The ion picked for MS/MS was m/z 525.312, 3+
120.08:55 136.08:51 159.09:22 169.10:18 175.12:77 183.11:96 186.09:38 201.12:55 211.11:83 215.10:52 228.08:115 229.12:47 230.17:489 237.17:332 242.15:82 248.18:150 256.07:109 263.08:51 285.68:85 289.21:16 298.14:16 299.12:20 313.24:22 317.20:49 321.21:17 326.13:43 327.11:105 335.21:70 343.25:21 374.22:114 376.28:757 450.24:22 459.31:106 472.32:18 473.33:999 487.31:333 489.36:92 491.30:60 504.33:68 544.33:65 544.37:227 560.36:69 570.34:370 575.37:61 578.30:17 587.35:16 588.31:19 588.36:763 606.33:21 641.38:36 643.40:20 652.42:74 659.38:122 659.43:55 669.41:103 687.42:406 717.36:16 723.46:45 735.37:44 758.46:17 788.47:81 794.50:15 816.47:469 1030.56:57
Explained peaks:
169.10  int AP
183.11  int TV-H2O
201.12  int TV
211.11  int VE-H2O
215.10  int VD
229.12  int VE
230.17  cleaved tag
237.17  y2 2+
289.21  a1
317.20  b1
374.22  b2
376.28  y1
459.31  a3
473.33  y2
487.31  b3
544.37  y3
560.36  a4
570.34  b4-H2O
588.36  b4
641.38  y4-H2O
659.43  a5
669.41  b5-H2O
687.42  b5
758.46  y5
788.47  a6
816.47  b6
1030.56  b8
Ranked matches:
  (tmt)-SGLTVEVDAPK(tmt): confident, 99%
PTMs: a TMT 6/10/11-plex tag on the N-terminus and a TMT 6/10/11-plex tag on K11
Chemical formula: C64[13C]8H122N14[15N]2O22
Bonds covered: 9 of 10
Protein: Keratin, type I cytoskeletal 18 (KRT18, P05783)
Protein's organism: Homo sapiens
Measured neutral mass: 1572.914 Da
Stretches of unproven order: V7-D8

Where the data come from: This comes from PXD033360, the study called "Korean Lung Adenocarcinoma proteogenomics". Sample origin: Homo sapiens. Experimental condition: material: lung tissue; clinical group: never-smoker lung adenocarcinoma without EGFR or ALK alteration; extract: tryptic peptides, high-pH reversed-phase fraction, global proteome; fraction: 13. Enzyme: trypsin. MS instrument: Q Exactive | fragmentation: HCD.